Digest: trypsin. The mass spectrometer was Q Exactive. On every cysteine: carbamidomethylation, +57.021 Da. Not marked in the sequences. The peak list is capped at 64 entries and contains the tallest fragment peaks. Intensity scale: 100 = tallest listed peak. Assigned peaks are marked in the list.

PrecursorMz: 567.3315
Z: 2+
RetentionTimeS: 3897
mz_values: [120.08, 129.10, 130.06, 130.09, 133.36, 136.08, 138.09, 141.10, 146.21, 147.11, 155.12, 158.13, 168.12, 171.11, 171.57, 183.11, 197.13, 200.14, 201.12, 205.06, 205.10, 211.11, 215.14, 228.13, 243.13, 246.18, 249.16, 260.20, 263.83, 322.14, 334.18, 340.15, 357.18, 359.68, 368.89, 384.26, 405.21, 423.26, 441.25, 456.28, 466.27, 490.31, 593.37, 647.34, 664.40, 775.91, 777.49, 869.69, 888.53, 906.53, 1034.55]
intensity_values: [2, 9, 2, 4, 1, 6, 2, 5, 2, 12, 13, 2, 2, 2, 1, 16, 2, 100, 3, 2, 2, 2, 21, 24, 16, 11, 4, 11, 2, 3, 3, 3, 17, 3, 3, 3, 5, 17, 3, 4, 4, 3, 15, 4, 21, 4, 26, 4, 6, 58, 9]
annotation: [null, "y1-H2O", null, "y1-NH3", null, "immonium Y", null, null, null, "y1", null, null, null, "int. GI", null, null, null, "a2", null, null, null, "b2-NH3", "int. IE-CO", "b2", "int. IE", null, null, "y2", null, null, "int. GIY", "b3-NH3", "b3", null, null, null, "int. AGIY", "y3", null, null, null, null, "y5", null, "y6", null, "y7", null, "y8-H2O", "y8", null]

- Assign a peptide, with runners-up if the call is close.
  NIELAGIYLK
ID confidence: 0.99

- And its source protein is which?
  Sel1 repeat-containing protein, putative (PF3D7_0204100, Q9TY98), residues 1466 to 1475.